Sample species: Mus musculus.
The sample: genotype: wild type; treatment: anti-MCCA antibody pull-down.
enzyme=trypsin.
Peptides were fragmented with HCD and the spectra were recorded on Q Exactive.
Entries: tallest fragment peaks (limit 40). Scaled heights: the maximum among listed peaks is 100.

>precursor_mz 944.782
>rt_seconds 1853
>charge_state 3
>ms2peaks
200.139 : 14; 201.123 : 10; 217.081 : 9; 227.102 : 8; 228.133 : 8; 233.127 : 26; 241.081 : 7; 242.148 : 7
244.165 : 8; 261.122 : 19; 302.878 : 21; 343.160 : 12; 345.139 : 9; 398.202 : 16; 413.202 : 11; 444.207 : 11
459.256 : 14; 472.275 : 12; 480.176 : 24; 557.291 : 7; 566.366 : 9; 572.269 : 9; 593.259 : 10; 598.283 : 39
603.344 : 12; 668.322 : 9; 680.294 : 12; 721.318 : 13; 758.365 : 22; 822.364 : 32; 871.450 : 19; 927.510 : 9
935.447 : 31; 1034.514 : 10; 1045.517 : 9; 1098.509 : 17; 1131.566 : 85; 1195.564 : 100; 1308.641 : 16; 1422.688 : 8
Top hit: AKC(triox)ELSSSVQTDINLPYLTM(ox)DASGPK (85%)
Monoisotopic mass: 2831.3205 Da; Matched intensity: 80%; Protein's organism: Mus musculus; Stretches of unproven order: A1-K2, C3-E4, S7-I13, M20-D21, A22-G24, P25-K26
Assignments: 1195.564 = y11, 1131.566 = y11-CH4SO, 598.283 = y11++, 822.364 = y8, 935.447 = y9, 233.127 = PY-CO internal, 480.176 = b4, 758.365 = y8-CH4SO, 261.122 = PY internal, 871.450 = y9-CH4SO, 1098.509 = y10, 1308.641 = y12, 459.256 = y5, 200.139 = b2, 721.318 = y7, 680.294 = b6, 343.160 = DIN internal, 444.207 = VQTD internal, 593.259 = b5, 201.123 = LS internal, 1034.514 = y10-CH4SO, 345.139 = QTD internal, 217.081 = TD internal, 244.165 = y2, 1422.688 = y13, 228.133 = VQ internal